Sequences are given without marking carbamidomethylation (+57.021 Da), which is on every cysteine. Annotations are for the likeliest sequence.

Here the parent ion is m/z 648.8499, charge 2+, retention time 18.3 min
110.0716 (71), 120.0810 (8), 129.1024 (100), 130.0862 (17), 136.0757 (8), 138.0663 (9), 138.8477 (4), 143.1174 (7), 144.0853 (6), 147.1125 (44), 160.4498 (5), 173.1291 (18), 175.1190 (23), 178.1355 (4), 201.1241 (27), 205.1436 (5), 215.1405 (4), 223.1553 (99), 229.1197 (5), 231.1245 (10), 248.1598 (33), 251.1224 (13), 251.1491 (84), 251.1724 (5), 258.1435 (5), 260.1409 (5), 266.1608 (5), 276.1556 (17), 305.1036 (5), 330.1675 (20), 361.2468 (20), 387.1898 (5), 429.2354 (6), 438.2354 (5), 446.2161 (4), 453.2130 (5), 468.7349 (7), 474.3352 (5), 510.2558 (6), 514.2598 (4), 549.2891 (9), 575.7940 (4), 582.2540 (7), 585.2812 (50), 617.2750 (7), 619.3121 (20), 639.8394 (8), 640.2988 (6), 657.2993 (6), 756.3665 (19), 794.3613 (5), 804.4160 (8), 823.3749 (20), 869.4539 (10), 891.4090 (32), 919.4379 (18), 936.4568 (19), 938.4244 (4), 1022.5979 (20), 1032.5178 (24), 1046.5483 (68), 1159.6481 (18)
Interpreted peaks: y1 +K = 147.1125, y2 +T = 248.1598, y3 +L = 361.2468, y4 +L = 474.3352, y9 = 1046.5483, y10 +I = 1159.6481, b2 +HI = 251.1491, b4 +SD = 453.2130, b7 +NQQ = 823.3749, b8 +L = 936.4568, b8++ = 468.7349, b10++ +LT = 575.7940, y1-H2O = 129.1024, y1-NH3 = 130.0862, b8-NH3 = 919.4379, b9-NH3 = 1032.5178, a2 = 223.1553, precursor-H2O++ = 639.8394, int. LT = 215.1405, imm H = 110.0716
Call: HISDNQQLLTK 99%
Elemental formula: C55H93N17O19 | Intensity explained: 60% | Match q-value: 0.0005 | Protein match: Uncharacterized protein (PSYICH_LOCUS1471, A0A9P0G809) | Protein positions: 205-215 | Protein's organism: Psylliodes chrysocephalus
Further peaks fit a co-eluting peptide: SLEVIHGANTEK [z=2] - b2 = 201.1241, y2 = 276.1556, b3 = 330.1675, b4 = 429.2354, y6 = 619.3121, y7 = 756.3665, y8 = 869.4539

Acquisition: This one is from Psylliodes chrysocephalus. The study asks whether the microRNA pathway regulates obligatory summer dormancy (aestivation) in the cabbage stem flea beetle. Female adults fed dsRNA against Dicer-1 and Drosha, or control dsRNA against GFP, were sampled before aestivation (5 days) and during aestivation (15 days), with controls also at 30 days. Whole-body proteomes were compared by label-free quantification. Recorded for this sample: material: whole body, adult females (pool of 4). The enzyme used for digestion was trypsin. MS/MS on Q Exactive, fragmentation by HCD.